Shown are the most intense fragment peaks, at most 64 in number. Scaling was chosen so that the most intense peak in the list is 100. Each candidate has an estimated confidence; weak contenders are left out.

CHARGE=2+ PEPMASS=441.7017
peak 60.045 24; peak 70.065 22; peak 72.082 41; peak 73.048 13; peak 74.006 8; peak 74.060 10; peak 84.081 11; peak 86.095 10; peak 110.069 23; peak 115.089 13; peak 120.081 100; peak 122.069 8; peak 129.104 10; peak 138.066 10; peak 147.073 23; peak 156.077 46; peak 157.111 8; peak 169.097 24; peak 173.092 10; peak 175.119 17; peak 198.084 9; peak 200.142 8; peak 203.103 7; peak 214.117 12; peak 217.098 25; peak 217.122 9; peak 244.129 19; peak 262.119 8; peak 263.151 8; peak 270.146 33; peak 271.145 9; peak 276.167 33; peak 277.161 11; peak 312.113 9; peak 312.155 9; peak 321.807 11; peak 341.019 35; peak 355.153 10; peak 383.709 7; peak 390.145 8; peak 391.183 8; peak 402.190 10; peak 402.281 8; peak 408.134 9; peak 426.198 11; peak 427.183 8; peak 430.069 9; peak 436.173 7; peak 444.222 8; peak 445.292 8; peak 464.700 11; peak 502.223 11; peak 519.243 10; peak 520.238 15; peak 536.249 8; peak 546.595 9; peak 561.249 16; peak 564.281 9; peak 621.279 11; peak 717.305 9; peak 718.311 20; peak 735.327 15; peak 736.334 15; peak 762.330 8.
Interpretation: FNTEDTR (prob. 80%)
Observed mass: 881.389 Da
Annotated peaks: 74.06 -> immonium T | 120.08 -> immonium F | 175.12 -> y1 | 262.12 -> b2 | 276.17 -> y2 | 502.22 -> y4-H2O | 520.24 -> y4 | 621.28 -> y5 | 735.33 -> y6

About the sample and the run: Digestion of the proteins employed trypsin. Instrument | 6550 iFunnel Q-TOF LC/MS.